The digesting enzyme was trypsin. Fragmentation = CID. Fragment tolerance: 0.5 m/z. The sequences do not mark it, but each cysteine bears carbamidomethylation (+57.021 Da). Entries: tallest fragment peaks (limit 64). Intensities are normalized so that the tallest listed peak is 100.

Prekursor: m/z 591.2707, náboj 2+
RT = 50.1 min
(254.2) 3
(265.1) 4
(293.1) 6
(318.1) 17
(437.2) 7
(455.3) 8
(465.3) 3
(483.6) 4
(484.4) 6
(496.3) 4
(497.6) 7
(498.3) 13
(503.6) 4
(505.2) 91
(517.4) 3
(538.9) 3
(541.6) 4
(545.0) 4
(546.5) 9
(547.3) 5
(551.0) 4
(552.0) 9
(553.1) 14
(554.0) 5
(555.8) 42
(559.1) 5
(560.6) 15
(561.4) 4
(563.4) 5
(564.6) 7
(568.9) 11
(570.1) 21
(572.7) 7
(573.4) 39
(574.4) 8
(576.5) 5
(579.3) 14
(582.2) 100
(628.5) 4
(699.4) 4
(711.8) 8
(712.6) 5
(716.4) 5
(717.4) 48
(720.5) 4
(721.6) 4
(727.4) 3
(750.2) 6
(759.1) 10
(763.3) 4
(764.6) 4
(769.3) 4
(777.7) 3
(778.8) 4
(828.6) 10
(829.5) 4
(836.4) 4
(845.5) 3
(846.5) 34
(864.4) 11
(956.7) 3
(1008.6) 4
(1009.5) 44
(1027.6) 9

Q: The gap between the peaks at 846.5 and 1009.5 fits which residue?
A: The interval measures 163.0 and matches tyrosine (Y), residue mass 163.1.

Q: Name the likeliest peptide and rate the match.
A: ATYEFDHYK[+8.0142]
Reliability: very strong, 99%

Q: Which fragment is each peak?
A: 318.1 [b3-H2O or y2], 455.3 [y3], 465.3 [b4], 505.2 [y7²⁺], 555.8 [y8²⁺], 582.2 [prec-H2O²⁺], 717.4 [y5], 727.4 [b6], 836.4 [a7], 846.5 [y6], 864.4 [b7], 1009.5 [y7], 1027.6 [b8]